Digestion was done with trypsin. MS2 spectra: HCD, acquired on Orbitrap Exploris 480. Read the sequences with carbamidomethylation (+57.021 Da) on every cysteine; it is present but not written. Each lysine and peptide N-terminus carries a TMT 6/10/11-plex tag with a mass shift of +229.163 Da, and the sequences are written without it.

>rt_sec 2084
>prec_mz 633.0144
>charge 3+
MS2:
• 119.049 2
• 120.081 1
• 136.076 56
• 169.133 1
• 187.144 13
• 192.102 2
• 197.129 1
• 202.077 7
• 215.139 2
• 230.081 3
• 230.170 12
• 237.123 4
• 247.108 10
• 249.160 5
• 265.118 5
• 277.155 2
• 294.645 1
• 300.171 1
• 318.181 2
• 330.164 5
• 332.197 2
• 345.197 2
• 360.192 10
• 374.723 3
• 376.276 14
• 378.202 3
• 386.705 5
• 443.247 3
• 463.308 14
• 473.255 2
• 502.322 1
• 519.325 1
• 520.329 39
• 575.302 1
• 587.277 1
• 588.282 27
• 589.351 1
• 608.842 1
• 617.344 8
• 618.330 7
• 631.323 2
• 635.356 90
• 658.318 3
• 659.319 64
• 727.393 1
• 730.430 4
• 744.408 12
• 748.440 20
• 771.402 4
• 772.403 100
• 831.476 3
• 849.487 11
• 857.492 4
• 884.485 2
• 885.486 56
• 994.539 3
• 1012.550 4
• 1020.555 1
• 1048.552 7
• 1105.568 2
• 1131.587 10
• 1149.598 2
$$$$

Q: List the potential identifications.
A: DQDAILYTLN(deam)GSK
Assignment confidence: 99%
Could also be: nothing close

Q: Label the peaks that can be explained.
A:
mz,ion
376.276,y1+
463.308,y2+
520.329,y3+
635.356,y4+
318.181,y4++
748.440,y5+
374.723,y5++
849.487,y6+
1012.550,y7+
345.197,b1+
473.255,b2+
588.282,b3+
659.319,b4+
772.403,b5+
885.486,b6+
1048.552,b7+
1149.598,b8+
502.322,y3-H2O+
617.344,y4-H2O+
618.330,y4-NH3+
730.430,y5-H2O+
831.476,y6-H2O+
994.539,y7-H2O+
1131.587,b8-H2O+
631.323,a4+
744.408,a5+
857.492,a6+
1020.555,a7+
187.144,internal-TL-CO
197.129,internal-TL-H2O
215.139,internal-TL
237.123,internal-YT-CO
247.108,internal-YT-H2O
249.160,internal-LY-CO
265.118,internal-YT
277.155,internal-LY
330.164,internal-TLN(deam)
360.192,internal-LYT-H2O
378.202,internal-LYT
136.076,imm Y
230.170,cleaved tag

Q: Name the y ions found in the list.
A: y1, y2, y3, y4, y5, y6 and y7.